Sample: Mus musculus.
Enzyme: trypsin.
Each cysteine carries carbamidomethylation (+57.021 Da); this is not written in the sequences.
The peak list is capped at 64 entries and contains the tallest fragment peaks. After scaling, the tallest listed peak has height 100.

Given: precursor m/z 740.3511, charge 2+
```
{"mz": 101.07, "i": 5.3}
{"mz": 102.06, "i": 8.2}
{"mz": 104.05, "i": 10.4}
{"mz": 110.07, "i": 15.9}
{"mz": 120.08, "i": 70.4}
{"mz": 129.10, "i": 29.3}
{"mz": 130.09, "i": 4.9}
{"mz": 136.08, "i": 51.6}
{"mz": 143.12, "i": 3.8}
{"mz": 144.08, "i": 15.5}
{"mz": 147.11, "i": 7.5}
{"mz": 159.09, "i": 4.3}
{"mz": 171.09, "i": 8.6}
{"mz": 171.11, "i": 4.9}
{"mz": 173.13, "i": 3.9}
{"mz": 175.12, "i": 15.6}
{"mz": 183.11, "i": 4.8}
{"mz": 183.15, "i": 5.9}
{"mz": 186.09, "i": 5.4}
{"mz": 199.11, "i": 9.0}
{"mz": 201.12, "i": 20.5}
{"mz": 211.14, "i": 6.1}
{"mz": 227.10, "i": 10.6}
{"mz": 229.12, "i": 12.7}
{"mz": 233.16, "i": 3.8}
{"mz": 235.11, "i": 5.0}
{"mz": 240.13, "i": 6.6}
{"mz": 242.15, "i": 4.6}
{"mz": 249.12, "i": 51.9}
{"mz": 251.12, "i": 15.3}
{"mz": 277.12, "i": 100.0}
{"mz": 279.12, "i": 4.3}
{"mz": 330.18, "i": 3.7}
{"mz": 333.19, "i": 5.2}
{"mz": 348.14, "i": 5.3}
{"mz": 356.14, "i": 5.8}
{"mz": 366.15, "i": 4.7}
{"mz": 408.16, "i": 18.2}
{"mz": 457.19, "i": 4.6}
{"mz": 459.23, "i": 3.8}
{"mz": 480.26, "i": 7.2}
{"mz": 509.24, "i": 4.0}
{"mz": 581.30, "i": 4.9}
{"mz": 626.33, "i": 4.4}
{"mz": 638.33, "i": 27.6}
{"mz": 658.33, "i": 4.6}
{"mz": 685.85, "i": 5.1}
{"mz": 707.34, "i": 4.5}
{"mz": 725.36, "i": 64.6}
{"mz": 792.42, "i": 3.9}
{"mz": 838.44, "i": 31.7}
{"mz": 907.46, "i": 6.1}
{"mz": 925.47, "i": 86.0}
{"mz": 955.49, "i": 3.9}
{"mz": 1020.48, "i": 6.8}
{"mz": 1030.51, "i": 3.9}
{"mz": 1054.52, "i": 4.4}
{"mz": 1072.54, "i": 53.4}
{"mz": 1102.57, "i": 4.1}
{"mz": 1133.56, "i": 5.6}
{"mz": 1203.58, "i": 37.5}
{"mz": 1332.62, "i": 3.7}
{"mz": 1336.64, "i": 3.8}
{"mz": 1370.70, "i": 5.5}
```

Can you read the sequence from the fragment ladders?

For precursor m/z 740.3511 and charge 2+: neutral mass 1478.688 Da.

y-ion ladder, read starting at the C-terminus, from H2O plus a proton (19.018):
y1 175.12: +156.10 = R
y3 333.19: +158.07 = a gap that may be A + S, or G + T (this step gives no order)
y4 480.26: +147.07 = F
y5 581.30: +101.04 = T
y6 638.33: +57.03 = G
y7 725.36: +87.03 = S
y8 838.44: +113.08 = L/I
y9 925.47: +87.03 = S
y10 1072.54: +147.07 = F
y11 1203.58: +131.04 = M
y12 1332.62: +129.04 = E
Taking the last y ion from MH+ leaves 147.07 = F

b series, read from the N-terminus, starting from a proton (1.007):
b2 277.12: +276.11 = a gap that may be E + F (this step gives no order)
b3 408.16: +131.04 = M

Putting the steps together: FEMFSLSGTF{158.07}R. This is not a full sequence. I and L are not distinguished.

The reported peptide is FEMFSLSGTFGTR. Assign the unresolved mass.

158.07 Da is GT, whose residues add up to 158.069.
Whole peptide: calculated 1478.686 Da, measured 1478.688.

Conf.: 99%
Labelled peaks:
- E immonium, 102.06
- M immonium, 104.05
- F immonium, 120.08
- int SL-CO, 173.13
- y1, 175.12
- int SL-H2O, 183.11
- int SL, 201.12
- int FS, 235.11
- a2, 249.12
- b2, 277.12
- int MF, 279.12
- y3, 333.19
- int MFS-H2O, 348.14
- int MFS, 366.15
- b3, 408.16
- y4, 480.26
- y5, 581.30
- y6, 638.33
- y7-H2O, 707.34
- y7, 725.36
- y8, 838.44
- y9-H2O, 907.46
- y9, 925.47
- y10-H2O, 1054.52
- y10, 1072.54
- y11, 1203.58
- y12, 1332.62